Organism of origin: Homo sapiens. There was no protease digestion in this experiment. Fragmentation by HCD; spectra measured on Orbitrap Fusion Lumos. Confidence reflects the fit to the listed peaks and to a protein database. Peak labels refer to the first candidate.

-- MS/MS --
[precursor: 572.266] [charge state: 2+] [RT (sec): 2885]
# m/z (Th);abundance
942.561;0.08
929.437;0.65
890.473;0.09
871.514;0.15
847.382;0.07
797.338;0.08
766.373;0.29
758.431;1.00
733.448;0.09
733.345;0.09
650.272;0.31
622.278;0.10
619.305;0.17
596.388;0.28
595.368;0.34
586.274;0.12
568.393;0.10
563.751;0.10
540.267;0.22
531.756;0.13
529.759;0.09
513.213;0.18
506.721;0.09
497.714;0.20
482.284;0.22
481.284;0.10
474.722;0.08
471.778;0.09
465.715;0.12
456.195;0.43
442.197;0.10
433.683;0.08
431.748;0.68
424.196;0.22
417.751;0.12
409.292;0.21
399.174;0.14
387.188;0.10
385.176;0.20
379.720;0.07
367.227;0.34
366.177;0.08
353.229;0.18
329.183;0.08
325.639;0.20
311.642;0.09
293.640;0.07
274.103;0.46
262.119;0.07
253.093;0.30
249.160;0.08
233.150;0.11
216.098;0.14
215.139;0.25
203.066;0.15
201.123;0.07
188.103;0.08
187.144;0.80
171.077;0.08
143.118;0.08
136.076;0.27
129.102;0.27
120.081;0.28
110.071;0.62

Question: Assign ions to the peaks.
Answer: {"110.071": "H immonium", "120.081": "F immonium", "215.139": "y2-18", "233.150": "y2", "253.093": "b2", "325.639": "b5^2", "329.183": "y3-18", "366.177": "b3", "399.174": "b6^2", "456.195": "b7^2", "497.714": "b8-18^2", "506.721": "b8^2", "513.213": "b4", "540.267": "precursor-64^2", "563.751": "precursor-17^2", "586.274": "b5-64", "622.278": "a5", "650.272": "b5", "733.345": "b6-64", "797.338": "b6", "847.382": "b7-64"}

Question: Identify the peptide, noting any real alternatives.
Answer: HDLM[+15.9949]HFNTL
Est. probability: 99%

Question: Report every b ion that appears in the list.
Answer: b2, b3, b4, b5, b6, b7 and b8.

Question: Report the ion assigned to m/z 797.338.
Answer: The peak at m/z 797.338 belongs to b6, i.e. the first 6 residues (HDLMHF), charge 1+.

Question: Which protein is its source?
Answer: Cytosolic phospholipase A2 (PLA2G4A, P47712), residues 694 to 702.

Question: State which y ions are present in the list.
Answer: y2.